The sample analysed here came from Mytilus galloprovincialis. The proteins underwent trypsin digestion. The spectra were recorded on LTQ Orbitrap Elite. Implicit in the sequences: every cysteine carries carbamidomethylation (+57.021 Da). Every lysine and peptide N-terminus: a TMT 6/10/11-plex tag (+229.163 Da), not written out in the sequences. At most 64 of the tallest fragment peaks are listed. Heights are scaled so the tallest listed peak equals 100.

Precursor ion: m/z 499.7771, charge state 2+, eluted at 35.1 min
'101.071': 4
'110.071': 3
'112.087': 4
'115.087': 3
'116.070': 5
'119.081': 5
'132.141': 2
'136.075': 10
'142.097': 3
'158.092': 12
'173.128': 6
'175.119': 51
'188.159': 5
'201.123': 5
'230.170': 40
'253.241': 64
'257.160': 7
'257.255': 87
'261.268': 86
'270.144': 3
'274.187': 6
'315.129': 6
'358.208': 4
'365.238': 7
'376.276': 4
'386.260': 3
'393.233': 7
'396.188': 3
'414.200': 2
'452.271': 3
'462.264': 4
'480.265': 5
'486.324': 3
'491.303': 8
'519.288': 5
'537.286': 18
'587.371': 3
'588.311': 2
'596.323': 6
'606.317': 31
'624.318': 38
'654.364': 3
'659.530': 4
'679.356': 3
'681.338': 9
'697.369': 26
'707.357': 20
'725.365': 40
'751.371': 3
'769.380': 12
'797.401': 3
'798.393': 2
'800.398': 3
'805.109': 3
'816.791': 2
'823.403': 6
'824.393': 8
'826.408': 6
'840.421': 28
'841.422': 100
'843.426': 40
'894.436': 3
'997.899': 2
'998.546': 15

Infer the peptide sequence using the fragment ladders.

Precursor m/z = 499.7771, charge = 2+, neutral mass = 997.540 Da.

y series, reading in from the C-terminus, initial value water plus a proton (19.018):
y1 175.119: +156.101 = R
y2 274.187: +99.068 = V
y4 462.264: +188.077 = a gap that fits G + M, or S + T (order open)
y5 519.288: +57.024 = G
y6 606.317: +87.029 = S
Delta mass, final y ion to intact peptide (MH+): 392.23 = Y with the terminal +229.16

b fragments, read from the N-terminus, starting with one proton (1.007):
b1 393.233: +392.226 = Y with the terminal +229.16
b2 480.265: +87.032 = S
b3 537.286: +57.021 = G
b4 624.318: +87.032 = S
b5 725.365: +101.047 = T
From the last b ion up to MH+ less water: 255.17 = a gap that fits R + V (order open)

Sequence matched: YSGSTVR (theoretical mass 997.540 Da).

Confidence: 99%
Peak labels: {"175.12": "y1", "274.19": "y2", "462.26": "y4", "519.29": "y5", "606.32": "y6", "393.23": "b1", "480.27": "b2", "537.29": "b3", "624.32": "b4", "725.37": "b5", "158.09": "y1-NH3", "257.16": "y2-NH3", "358.21": "y3-NH3", "588.31": "y6-H2O", "707.36": "b5-H2O", "365.24": "a1", "452.27": "a2", "596.32": "a4", "697.37": "a5", "998.55": "p", "112.09": "immonium R-NH3", "136.08": "immonium Y", "230.17": "tag ion"}